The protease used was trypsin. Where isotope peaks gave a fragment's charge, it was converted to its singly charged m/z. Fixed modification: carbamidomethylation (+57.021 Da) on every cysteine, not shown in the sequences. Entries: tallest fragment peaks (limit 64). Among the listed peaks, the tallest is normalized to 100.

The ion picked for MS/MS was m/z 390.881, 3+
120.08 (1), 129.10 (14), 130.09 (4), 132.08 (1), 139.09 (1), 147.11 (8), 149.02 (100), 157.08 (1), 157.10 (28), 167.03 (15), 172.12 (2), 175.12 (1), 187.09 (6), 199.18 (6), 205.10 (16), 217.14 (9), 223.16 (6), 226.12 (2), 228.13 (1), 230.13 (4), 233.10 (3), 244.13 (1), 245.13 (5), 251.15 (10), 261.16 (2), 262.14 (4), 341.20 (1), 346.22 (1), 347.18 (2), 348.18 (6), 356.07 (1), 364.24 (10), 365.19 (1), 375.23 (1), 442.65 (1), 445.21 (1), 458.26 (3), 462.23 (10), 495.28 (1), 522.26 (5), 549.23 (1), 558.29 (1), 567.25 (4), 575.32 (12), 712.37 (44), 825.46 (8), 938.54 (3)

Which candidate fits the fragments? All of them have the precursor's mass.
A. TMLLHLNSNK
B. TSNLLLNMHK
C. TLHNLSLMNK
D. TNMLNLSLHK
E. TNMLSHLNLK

Best fit: A

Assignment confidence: 0.99
Annotated peaks:
* 129.10 = y1-H2O
* 130.09 = y1-NH3
* 147.11 = y1
* 205.10 = a2
* 233.10 = b2
* 244.13 = y2-NH3
* 261.16 = y2
* 364.24 = internal LLH
* 365.19 = internal HLN
* 462.23 = y4
* 495.28 = internal MLLH
* 558.29 = y5-NH3
* 575.32 = y5
* 712.37 = y6
* 825.46 = y7
* 938.54 = y8